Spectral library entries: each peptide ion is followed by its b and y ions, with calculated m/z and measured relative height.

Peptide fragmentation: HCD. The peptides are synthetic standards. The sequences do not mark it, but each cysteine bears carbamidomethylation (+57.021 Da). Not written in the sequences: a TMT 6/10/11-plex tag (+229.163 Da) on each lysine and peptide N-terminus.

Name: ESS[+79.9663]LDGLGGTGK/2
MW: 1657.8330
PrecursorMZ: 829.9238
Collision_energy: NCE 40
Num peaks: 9
359.213 100 b1
376.276 82 y1
433.297 52 y2
446.245 36 b2
534.345 17 y3
591.366 27 y4
648.388 61 y5
818.493 64 y7
933.520 15 y8

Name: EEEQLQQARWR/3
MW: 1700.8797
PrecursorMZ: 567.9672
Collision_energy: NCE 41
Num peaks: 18
175.119 76 y1
294.672 7 y4++
358.701 5 y5++
359.213 29 b1
361.198 35 y2
479.272 4 y7++
488.255 72 b2
543.302 20 y8++
588.336 6 y4
607.823 13 y9++
617.298 99 b3
671.352 13 b9++
672.344 24 y10++
716.395 6 y5
745.357 100 b4
764.391 18 b10++
858.441 17 b5
986.499 8 b6

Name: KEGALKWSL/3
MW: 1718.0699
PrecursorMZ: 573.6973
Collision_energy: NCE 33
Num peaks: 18
219.134 8 y2
294.218 23 b1++
358.739 100 b2++
387.250 23 b3++
405.213 6 y3
422.768 58 b4++
479.310 38 b5++
587.428 6 b1
657.939 35 b6++
750.979 6 b7++
762.471 29 y4
773.492 15 b3
844.529 6 b4
875.555 15 y5
946.592 8 y6
957.613 6 b5
1003.614 29 y7
1132.656 10 y8

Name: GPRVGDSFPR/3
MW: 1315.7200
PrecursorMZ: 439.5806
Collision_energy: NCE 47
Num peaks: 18
175.119 51 y1
210.124 3 y3++
270.676 17 b3++
272.172 37 y2
287.192 72 b1
320.211 1 b4++
348.721 4 b5++
384.244 3 b2
406.235 100 b6++
419.240 9 y3
449.751 11 b7++
506.272 59 y4
515.775 1 y9++
571.811 1 b9++
621.299 5 y5
678.321 14 y6
777.389 9 y7
811.462 4 b6

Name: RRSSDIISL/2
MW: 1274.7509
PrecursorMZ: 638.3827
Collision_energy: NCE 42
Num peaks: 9
132.102 6 y1
219.134 11 y2
358.722 6 b4++
386.271 2 b1
416.235 100 b5++
472.777 11 b6++
529.319 5 b7++
572.835 3 b8++
831.463 2 b5